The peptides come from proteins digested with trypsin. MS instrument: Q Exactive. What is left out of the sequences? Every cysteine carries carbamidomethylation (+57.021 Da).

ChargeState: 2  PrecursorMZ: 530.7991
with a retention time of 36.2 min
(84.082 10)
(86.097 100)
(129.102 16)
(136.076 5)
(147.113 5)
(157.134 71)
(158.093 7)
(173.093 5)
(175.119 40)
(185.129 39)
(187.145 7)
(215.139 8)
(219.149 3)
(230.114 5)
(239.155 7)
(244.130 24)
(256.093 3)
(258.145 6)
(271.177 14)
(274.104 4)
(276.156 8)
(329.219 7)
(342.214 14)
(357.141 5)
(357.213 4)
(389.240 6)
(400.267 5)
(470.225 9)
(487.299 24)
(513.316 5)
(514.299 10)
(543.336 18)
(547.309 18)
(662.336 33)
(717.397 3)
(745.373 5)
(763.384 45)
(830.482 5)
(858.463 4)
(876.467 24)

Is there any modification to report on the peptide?
Yes, it carries deamidation on N5.

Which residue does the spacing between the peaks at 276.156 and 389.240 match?
Gap: 113.084 | Match: leucine or isoleucine (L/I) | Residue mass: 113.084

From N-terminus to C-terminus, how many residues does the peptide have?
Residues: 10.

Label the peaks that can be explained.
- 84.082: imm(K-NH3)
- 86.097: imm(L/I)
- 129.102: y1-H2O
- 147.113: y1
- 157.134: a2
- 185.129: b2
- 187.145: int(IT-CO)
- 215.139: int(IT)
- 256.093: int(TN[Deamidated]G-H2O)
- 258.145: y2-H2O
- 274.104: int(TN[Deamidated]G)
- 276.156: y2
- 389.240: y3
- 547.309: y5
- 662.336: y6
- 745.373: y7-H2O
- 763.384: y7
- 858.463: y8-H2O
- 876.467: y8

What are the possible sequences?
AIITN[Deamidated]GTIEK
Confidence in the match: high

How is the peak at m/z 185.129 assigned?
The ion b2 accounts for m/z 185.129: the first 2 residues (AI), charge 1+.

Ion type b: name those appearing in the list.
b2.

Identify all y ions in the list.
y1, y2, y3, y5, y6, y7 and y8.